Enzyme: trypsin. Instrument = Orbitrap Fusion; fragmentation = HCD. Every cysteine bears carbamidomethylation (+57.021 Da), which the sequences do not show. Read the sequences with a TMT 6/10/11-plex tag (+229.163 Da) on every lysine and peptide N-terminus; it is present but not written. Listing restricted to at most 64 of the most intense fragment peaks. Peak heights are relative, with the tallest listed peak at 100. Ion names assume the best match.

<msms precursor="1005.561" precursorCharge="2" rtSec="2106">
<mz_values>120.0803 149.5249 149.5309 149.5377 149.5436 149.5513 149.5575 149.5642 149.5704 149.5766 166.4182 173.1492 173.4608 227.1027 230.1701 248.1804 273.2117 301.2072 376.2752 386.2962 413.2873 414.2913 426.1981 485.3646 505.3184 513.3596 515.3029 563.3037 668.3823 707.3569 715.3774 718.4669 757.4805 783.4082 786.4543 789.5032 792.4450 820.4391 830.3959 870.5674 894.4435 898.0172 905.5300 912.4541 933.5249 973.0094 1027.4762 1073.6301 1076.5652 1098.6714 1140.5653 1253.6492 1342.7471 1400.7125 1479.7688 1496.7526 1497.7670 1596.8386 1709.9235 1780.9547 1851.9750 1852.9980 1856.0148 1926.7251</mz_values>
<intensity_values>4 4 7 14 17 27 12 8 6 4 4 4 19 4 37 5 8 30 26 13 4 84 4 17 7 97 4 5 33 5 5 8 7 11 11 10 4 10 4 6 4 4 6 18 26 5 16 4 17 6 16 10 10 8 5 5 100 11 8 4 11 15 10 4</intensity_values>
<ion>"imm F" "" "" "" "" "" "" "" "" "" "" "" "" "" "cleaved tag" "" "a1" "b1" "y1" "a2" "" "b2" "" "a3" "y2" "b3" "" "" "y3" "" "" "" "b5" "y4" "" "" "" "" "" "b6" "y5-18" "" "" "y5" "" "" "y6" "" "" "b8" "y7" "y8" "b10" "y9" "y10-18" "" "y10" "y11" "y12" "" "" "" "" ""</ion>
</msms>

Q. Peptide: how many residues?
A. Length: 13 residues.

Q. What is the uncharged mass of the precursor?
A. 2009.107 Da, obtained as 2 × (m/z − 1.00728).

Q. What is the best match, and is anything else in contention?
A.
  ALVPFLLDEDYEK, 0.99
Probable co-eluting peptide: GVEITGFPEAQALGLEVFHAGTALK (3+), giving 515.3029 is b3 | 718.4669 is y5 | 786.4543 is b6 | 789.5032 is y6 | 933.5249 is b7 | 1073.6301 is y8